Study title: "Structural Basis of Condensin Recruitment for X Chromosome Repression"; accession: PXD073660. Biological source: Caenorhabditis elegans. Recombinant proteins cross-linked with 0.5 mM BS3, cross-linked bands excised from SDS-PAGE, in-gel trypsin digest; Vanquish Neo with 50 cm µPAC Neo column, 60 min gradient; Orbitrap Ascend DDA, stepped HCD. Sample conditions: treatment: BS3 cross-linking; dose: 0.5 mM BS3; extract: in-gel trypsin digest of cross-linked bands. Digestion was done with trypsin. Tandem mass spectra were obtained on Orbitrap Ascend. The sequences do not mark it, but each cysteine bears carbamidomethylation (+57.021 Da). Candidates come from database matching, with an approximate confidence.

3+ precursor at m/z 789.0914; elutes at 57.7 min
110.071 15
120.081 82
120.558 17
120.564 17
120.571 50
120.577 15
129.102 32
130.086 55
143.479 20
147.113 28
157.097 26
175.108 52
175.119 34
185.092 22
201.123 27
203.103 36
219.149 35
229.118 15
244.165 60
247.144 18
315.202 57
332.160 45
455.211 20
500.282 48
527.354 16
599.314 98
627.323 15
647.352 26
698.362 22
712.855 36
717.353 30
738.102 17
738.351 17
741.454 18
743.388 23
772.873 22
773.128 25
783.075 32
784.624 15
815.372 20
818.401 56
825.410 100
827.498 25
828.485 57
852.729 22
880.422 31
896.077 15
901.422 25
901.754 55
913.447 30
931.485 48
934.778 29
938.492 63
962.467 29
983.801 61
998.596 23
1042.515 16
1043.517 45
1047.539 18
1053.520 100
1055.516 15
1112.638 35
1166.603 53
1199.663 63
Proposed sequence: RAEIEPEIDLSNGLSN[+0.9840]VVIAPK
Match confidence: high, 95%
Alternatives: none
Calculated mass: 2364.2537 Da; Intensity explained: 43%; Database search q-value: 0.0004; Protein: Chromosome condensation protein dpy-27 (dpy-27, P48996); Organism: Caenorhabditis elegans; Order taken from the database: R1-E5, P6-E7, N16-V17, V18-I19
Fragment assignments:
- 147.113: y1+
- 244.165: y2+
- 315.202: y3+
- 527.354: y5+
- 741.454: y7+
- 828.485: y8+
- 998.596: y10+
- 1112.638: y11+
- 1199.663: y12+
- 599.314: b5+
- 825.410: b7+
- 938.492: b8+
- 1053.520: b9+
- 1166.603: b10+
- 627.323: b11++
- 712.855: b13++
- 129.102: y1-H2O+
- 130.086: y1-NH3+
- 201.123: internal LS
- 229.118: internal ID
- 455.211: internal PEID